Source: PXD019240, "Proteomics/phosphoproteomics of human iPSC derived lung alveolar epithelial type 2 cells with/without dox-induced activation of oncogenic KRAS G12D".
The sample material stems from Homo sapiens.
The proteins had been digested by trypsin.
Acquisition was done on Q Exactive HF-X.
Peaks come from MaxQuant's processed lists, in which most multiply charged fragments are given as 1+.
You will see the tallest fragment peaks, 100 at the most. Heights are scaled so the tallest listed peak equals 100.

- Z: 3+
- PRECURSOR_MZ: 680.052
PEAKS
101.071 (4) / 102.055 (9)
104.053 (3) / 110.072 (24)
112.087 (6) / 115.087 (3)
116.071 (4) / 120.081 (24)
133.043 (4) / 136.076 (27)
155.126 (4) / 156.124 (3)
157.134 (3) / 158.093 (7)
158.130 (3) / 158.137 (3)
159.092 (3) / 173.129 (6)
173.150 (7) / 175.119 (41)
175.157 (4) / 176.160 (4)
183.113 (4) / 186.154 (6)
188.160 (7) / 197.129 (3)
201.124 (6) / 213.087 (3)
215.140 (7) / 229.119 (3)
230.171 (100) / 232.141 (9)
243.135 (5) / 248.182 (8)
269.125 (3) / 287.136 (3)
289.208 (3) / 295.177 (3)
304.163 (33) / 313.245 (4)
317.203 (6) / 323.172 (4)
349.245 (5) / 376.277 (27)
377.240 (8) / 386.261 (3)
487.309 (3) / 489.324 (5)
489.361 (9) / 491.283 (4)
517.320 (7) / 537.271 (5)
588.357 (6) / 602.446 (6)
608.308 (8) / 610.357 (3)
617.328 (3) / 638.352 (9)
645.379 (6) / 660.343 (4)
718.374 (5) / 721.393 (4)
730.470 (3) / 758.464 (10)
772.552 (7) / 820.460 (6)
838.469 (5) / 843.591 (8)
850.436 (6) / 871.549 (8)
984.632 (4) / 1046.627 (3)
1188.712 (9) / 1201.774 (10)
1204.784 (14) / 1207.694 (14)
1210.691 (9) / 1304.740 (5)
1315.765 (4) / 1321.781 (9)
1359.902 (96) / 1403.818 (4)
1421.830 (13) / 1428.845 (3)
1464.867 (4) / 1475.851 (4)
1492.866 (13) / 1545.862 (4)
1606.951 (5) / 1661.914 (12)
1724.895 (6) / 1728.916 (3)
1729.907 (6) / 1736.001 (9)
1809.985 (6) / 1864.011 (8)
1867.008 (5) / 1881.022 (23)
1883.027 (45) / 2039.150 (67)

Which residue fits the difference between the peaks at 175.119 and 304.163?
Gap of 129.044 observed, consistent with residue mass 129.043 for glutamate (E).

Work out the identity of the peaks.
y1 +R at 175.119, y2 +E at 304.163, y5 +ALE at 617.328, y6 +T at 718.374, y8 +K[TMT6plex]L at 1188.712, y12 at 1661.914, b1 +[TMT6plex]-F at 377.240, b2 +C[Carbamidomethyl] at 537.271, b3 +A at 608.308, b4 +L at 721.393, b5 +E at 850.436, b6 +K[TMT6plex] at 1207.694, b8 +LT at 1421.830, b9 +A at 1492.866, y1-NH3 at 158.093, y2-NH3 at 287.136, b8-H2O at 1403.818, a1 at 349.245, a9 at 1464.867, Imm-E at 102.055, Imm-R-NH3 at 112.087, Imm-F at 120.081, Imm-C(cam) at 133.043, whole tag at 230.171

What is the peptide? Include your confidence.
[TMT6plex]-FC[Carbamidomethyl]ALEK[TMT6plex]LTALEER
Confidence: secure, 99%
Other candidates: none

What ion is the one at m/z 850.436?
m/z 850.436 is labelled b5, which refers to the first 5 residues (FCALE), charge 1+.

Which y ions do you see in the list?
y1, y2, y5, y6, y8 and y12.

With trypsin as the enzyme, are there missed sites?
Yes, 1; the enzyme did not cut after K6.

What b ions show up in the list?
b1, b2, b3, b4, b5, b6, b8 and b9.